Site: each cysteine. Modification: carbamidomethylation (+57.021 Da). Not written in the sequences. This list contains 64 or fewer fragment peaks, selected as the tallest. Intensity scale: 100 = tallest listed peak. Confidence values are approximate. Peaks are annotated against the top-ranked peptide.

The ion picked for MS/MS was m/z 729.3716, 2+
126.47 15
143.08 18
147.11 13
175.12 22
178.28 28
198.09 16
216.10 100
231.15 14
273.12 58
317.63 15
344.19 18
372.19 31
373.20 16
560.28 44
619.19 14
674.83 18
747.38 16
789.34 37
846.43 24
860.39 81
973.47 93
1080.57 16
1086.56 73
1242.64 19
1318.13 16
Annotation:
175.12	y1
560.28	y5
789.34	y7
860.39	y8
973.47	y9
1086.56	y10
1242.64	y12
216.10	b2
273.12	b3
372.19	b4
198.09	b2-H2O
344.19	a4
Match: NTGVILANDANAER (0.99)
Molecular formula: C59H100N20O23
Monoisotopic mass: 1456.7270 Da
Precursor error: +1.1 ppm
Matched intensity: 73%
From protein: 28S rRNA (cytosine(4447)-C(5))-methyltransferase (NOP2, P46087)
Position in protein: 408-421
Organism: Homo sapiens
Measured neutral mass: 1456.729 Da

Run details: The origin of the sample is Homo sapiens. Conditions of this sample: strain: OSU-CLL; material: cells; treatment: alkyne-tagged analog 19; time: 2 h; extract: click-chemistry biotin azide streptavidin pull-down, tryptic digest. Digestion: trypsin. Data were collected with HCD fragmentation on Orbitrap Fusion Lumos.